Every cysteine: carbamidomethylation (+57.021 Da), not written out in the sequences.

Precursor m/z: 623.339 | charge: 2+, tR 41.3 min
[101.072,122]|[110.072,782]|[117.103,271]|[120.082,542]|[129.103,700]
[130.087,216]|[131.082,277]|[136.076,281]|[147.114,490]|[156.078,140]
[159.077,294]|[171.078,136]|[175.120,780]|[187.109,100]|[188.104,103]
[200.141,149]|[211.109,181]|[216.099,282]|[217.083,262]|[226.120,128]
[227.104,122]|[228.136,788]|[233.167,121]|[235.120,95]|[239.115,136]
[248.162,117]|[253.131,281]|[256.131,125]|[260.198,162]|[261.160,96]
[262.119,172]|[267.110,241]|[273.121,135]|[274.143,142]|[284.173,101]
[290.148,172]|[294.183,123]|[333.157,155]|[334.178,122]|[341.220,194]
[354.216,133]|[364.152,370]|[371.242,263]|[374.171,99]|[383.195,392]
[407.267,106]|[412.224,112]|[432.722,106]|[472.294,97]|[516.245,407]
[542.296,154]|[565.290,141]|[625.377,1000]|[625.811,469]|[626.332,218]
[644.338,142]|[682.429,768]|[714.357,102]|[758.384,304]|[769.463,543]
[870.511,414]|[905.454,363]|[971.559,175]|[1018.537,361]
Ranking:
#1 VQLFNKPEDR - 0.99
Mods: none | Molecular formula: C55H88N16O17 | Share of listed intensity explained: 29% | Backbone bonds with an ion: 7 of 9 | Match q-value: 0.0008 | Protein match: Glycogen [starch] synthase (GSY1, Q5A850) | Species: Candida albicans | Order not shown by the fragments: V1-Q2, P7-E8
What each peak is: 101.07 = immonium Q, 120.08 = immonium F, 175.12 = y1, 200.14 = a2, 211.11 = b2-NH3, 228.14 = b2, 273.12 = y2-NH3, 290.15 = y2, 341.22 = b3, 516.25 = y4, 565.29 = y9-NH3++, 626.33 = y5-H2O, 644.34 = y5, 758.38 = y6, 905.45 = y7, 1018.54 = y8

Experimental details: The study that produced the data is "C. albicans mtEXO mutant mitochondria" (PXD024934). The material is from Candida albicans. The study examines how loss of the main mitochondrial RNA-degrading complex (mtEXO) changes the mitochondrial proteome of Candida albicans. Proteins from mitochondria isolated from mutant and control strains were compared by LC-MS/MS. Isolated mitochondria; filter-aided sample preparation with trypsin digestion on 30 kDa spin filters; LC-MS/MS on an LTQ Orbitrap Elite. Conditions of this sample: material: isolated mitochondria; extract: FASP trypsin digest. Proteins were proteolysed with trypsin. Acquired on LTQ Orbitrap Elite with HCD.